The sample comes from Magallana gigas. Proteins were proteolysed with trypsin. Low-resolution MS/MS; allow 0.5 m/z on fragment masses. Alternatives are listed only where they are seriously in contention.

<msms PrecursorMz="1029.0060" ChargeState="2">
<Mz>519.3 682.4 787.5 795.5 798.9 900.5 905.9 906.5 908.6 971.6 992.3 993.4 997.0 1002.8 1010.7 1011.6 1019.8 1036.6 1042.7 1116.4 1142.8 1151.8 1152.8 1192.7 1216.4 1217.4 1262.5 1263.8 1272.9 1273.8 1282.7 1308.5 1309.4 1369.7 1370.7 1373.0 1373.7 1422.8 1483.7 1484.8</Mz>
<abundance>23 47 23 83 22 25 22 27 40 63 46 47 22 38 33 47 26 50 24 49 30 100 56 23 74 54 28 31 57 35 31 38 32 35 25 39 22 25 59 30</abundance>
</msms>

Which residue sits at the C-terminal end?
R, arginine.

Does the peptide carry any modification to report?
Modifications to report: none.

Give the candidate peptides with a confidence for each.
1. DMTLLNSMDKILYESQR (0.99)

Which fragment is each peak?
519.3  y4
682.4  y5
795.5  y6
798.9  y13²⁺
905.9  y15²⁺
906.5  b8
908.6  y7
971.6  y16²⁺
1019.8  prec-H2O²⁺
1036.6  y8
1151.8  y9
1152.8  y9 iso1
1262.5  b11
1282.7  y10
1369.7  y11
1370.7  y11 iso1
1483.7  y12
1484.8  y12 iso1

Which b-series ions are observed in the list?
b8 and b11.